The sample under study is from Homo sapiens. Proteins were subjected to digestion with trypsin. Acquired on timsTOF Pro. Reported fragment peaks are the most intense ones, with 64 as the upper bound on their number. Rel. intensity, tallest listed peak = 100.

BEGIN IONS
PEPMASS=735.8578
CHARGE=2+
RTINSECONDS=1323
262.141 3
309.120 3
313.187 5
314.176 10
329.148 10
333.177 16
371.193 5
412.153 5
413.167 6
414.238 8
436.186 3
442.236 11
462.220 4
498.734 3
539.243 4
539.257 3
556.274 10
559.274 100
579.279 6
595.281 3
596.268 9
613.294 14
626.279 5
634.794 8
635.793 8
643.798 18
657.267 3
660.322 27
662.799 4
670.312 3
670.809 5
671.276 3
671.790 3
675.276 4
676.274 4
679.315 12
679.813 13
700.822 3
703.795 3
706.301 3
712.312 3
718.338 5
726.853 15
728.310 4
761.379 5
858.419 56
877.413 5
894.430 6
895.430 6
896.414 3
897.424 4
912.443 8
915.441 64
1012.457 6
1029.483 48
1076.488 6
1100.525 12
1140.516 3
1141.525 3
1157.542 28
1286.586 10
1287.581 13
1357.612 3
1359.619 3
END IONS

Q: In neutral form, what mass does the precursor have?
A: From (m/z − 1.00728) × 2 we get 1469.701 Da.

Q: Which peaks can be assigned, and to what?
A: 262.141 = y(2) +DK, 333.177 = y(3) +A, 462.220 = y(4) +E, 559.274 = y(5) +P, 660.322 = y(6) +T, 858.419 = y(8) +PT, 915.441 = y(9) +G, 1029.483 = y(10) +N, 1100.525 = y(11) +A, 1157.542 = y(12) +G, 579.279 = y(12)(2+), 1286.586 = y(13) +E, 643.798 = y(13)(2+), 1357.612 = y(14) +A, 679.315 = y(14)(2+), 314.176 = b(3) +IAE, 371.193 = b(4) +G, 442.236 = b(5) +A, 556.274 = b(6) +N, 613.294 = b(7) +G, 912.443 = b(10) +PTT, 897.424 = y(9)-H2O, 1012.457 = y(10)-NH3, 1140.516 = y(12)-NH3, 634.794 = y(13)-H2O(2+), 670.312 = y(14)-H2O(2+), 670.809 = y(14)-NH3(2+), 539.243 = b(6)-NH3, 595.281 = b(7)-H2O, 596.268 = b(7)-NH3, 894.430 = b(10)-H2O, 414.238 = a(5), 726.853 = p-H2O(2+), 329.148 = internal AEGA, 413.167 = internal PEAD, 679.813 = y(14)(2+) iso1, 895.430 = b(10)-H2O iso1, 1141.525 = y(12)-NH3 iso1, 1287.581 = y(13) iso1

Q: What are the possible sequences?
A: IAEGANGPTTPEADK (almost certain)

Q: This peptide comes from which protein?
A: Glutamate dehydrogenase 2, mitochondrial (GLUD2, P49448), residues 401 to 415; it is shared, with other genes numbering 1.